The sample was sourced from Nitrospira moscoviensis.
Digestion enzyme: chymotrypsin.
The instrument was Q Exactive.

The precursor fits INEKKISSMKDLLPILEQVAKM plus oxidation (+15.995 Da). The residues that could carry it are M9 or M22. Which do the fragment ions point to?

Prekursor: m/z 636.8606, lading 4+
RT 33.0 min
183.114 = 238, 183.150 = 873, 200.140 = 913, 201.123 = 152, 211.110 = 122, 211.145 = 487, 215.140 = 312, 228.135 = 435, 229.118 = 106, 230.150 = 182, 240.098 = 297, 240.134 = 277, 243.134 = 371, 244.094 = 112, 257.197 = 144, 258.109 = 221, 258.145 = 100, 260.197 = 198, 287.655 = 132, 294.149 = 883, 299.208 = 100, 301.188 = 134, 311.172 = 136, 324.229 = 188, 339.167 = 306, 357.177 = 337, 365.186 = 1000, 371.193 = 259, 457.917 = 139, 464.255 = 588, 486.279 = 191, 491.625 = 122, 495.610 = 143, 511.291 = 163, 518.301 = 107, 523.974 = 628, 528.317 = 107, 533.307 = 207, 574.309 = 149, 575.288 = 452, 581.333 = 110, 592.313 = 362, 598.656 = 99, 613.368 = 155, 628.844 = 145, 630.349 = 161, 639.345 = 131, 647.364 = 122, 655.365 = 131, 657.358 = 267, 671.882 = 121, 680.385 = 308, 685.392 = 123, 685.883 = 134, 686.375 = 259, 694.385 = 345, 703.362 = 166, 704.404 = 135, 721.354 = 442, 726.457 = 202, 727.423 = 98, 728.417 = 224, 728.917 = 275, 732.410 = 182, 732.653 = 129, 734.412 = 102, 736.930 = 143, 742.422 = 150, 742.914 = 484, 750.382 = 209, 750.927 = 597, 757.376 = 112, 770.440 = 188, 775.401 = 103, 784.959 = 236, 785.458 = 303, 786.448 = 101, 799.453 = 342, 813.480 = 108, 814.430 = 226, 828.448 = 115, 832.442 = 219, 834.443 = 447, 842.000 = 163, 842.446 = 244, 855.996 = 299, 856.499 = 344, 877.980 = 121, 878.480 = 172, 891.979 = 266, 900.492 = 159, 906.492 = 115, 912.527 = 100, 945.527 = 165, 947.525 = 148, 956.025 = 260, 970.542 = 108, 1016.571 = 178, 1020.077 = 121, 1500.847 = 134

The residue carrying it is M22: INEKKISSMKDLLPILEQVAKM[Oxidation]. Ion(s) y2 at 294.149, y3 at 365.186 and b13(2+) at 750.927: match for M22, no match for M9.

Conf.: 99%
Ions assigned: 183.114 [internal IS-H2O]; 183.150 [internal LP-CO]; 200.140 [a2]; 201.123 [internal IS]; 211.110 [b2-NH3]; 211.145 [internal LP]; 215.140 [internal LE-CO]; 228.135 [b2]; 229.118 [internal DL]; 230.150 [y2-CH4SO]; 240.098 [internal EQ-H2O]; 240.134 [internal EK-H2O]; 243.134 [internal LE]; 244.094 [internal NE]; 257.197 [internal KK]; 258.109 [internal EQ]; 258.145 [internal EK]; 294.149 [y2]; 299.208 [internal VAK]; 301.188 [y3-CH4SO]; 324.229 [internal LLP]; 339.167 [b3-H2O]; 357.177 [b3]; 365.186 [y3]; 371.193 [internal LEQ]; 464.255 [y4]; 528.317 [y5-CH4SO]; 533.307 [b14(3+)]; 575.288 [y5-NH3]; 581.333 [internal PILEQ]; 592.313 [y5]; 613.368 [b5]; 628.844 [b11-H2O(2+)]; 657.358 [y6-CH4SO]; 694.385 [b12(2+)]; 721.354 [y6]; 726.457 [b6]; 727.423 [b19(3+)]; 750.927 [b13(2+)]; 770.440 [y7-CH4SO]; 799.453 [b14(2+)]; 813.480 [b7]; 834.443 [y7]; 855.996 [b15(2+)]; 856.499 [b15(2+)+i]; 947.525 [y8]; 1500.847 [b13]